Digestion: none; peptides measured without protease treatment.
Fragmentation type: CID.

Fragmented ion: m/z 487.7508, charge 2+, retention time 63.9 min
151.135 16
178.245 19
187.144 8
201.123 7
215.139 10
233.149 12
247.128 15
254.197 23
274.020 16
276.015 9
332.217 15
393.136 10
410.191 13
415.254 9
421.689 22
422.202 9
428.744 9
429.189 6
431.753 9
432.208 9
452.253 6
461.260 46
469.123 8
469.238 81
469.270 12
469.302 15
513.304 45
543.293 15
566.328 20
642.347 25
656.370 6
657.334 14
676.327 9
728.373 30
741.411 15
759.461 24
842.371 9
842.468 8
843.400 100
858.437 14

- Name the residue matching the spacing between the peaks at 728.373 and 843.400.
  Gap 115.027: aspartate (D), residue mass 115.027.

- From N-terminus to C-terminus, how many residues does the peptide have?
  Residues: 9.

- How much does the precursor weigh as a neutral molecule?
  The neutral mass is 973.487 Da, from (m/z − 1.00728) × 2.

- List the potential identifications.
  FPGQLNADL
Probability: 99%

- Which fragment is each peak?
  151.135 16 ?
178.245 19 ?
187.144 8 ?
201.123 7 ?
215.139 10 ?
233.149 12 ?
247.128 15 y(2)
254.197 23 ?
274.020 16 ?
276.015 9 ?
332.217 15 ?
393.136 10 ?
410.191 13 ?
415.254 9 ?
421.689 22 ?
422.202 9 ?
428.744 9 ?
429.189 6 ?
431.753 9 ?
432.208 9 y(4)
452.253 6 ?
461.260 46 ?
469.123 8 ?
469.238 81 ?
469.270 12 ?
469.302 15 ?
513.304 45 ?
543.293 15 b(5)
566.328 20 ?
642.347 25 ?
656.370 6 ?
657.334 14 b(6)
676.327 9 ?
728.373 30 b(7)
741.411 15 ?
759.461 24 ?
842.371 9 ?
842.468 8 ?
843.400 100 b(8)
858.437 14 ?
Looks chimeric with: VLSNVEVTL, charge 2, m/z 487.28; its peaks: 233.149 y(2), 332.217 y(3), 461.260 y(4), 513.304 b(5), 642.347 b(6), 741.411 b(7)